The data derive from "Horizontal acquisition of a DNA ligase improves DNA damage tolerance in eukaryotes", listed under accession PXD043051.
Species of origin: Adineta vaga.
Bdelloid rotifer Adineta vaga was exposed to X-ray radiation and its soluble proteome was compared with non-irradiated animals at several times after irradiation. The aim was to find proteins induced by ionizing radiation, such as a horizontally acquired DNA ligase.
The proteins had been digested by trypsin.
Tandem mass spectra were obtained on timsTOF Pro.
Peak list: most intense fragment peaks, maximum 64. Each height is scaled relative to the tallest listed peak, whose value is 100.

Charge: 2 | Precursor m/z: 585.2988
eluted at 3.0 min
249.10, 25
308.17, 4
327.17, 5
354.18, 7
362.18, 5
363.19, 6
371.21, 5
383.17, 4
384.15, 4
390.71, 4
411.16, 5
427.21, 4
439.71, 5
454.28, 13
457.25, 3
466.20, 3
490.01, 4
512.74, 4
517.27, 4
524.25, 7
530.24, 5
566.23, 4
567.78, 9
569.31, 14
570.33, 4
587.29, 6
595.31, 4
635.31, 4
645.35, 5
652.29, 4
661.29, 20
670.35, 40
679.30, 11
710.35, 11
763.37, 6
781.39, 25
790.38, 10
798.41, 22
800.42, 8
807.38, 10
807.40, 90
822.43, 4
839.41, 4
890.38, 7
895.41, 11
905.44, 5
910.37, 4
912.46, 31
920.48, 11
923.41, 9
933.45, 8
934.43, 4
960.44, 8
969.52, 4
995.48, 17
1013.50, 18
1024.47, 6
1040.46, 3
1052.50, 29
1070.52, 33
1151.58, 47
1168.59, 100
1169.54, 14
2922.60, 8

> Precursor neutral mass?
1168.583 Da, from (m/z − 1.00728) × 2.

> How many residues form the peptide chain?
A total of 11 residues.

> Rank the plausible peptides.
VGTNQTDGHLK (confidence 99%)

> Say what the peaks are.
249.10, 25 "?"
308.17, 4 "?"
327.17, 5 "y6-NH3^2"
354.18, 7 "b4-H2O"
362.18, 5 "?"
363.19, 6 "?"
371.21, 5 "?"
383.17, 4 "?"
384.15, 4 "?"
390.71, 4 "y7-H2O^2"
411.16, 5 "int TDGH"
427.21, 4 "?"
439.71, 5 "?"
454.28, 13 "y4"
457.25, 3 "?"
466.20, 3 "?"
490.01, 4 "?"
512.74, 4 "?"
517.27, 4 "?"
524.25, 7 "?"
530.24, 5 "?"
566.23, 4 "?"
567.78, 9 "?"
569.31, 14 "y5"
570.33, 4 "?"
587.29, 6 "?"
595.31, 4 "?"
635.31, 4 "?"
645.35, 5 "?"
652.29, 4 "?"
661.29, 20 "?"
670.35, 40 "y6"
679.30, 11 "?"
710.35, 11 "?"
763.37, 6 "?"
781.39, 25 "y7-NH3"
790.38, 10 "?"
798.41, 22 "y7"
800.42, 8 "?"
807.38, 10 "?"
807.40, 90 "?"
822.43, 4 "?"
839.41, 4 "?"
890.38, 7 "?"
895.41, 11 "y8-NH3"
905.44, 5 "?"
910.37, 4 "?"
912.46, 31 "y8"
920.48, 11 "?"
923.41, 9 "?"
933.45, 8 "?"
934.43, 4 "?"
960.44, 8 "?"
969.52, 4 "?"
995.48, 17 "y9-H2O"
1013.50, 18 "y9"
1024.47, 6 "?"
1040.46, 3 "?"
1052.50, 29 "y10-H2O"
1070.52, 33 "y10"
1151.58, 47 "?"
1168.59, 100 "?"
1169.54, 14 "?"
2922.60, 8 "?"